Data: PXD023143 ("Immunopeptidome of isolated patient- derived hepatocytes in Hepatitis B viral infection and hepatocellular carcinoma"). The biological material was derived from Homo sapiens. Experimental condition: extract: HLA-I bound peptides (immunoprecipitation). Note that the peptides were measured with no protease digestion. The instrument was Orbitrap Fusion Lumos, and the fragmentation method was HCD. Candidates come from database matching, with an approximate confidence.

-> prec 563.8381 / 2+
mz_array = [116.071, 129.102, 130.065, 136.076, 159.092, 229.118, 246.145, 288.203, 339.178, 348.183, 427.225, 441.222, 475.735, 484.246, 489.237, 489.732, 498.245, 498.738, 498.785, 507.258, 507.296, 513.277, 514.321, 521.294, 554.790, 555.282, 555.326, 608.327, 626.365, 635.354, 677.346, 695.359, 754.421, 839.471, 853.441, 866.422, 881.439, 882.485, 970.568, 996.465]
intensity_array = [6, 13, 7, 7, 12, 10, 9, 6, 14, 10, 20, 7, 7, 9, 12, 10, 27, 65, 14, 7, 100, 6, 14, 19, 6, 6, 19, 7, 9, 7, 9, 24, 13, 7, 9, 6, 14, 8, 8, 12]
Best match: RQLLQAERI
Conf.: high, 90%
Modifications: none | Calculated monoisotopic mass: 1125.6618 Da | Error: -0.2 ppm | Explained intensity: 7% | Bonds covered: 2 of 8 | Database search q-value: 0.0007 | From protein: Ninein (NIN, Q8N4C6) | Organism: Homo sapiens | Neutral mass: 1125.662 Da | Order not shown by the fragments: Q2-E7, R8-I9
Identified fragments:
ion	m/z
y2	288.203
y8	970.568
b7	839.471
precursor-NH3 2+	555.326
Another precursor seems to contribute: RQVHSSWNL (2+), giving y2 246.145, b4 521.294, b5 608.327, b6 695.359, b7 881.439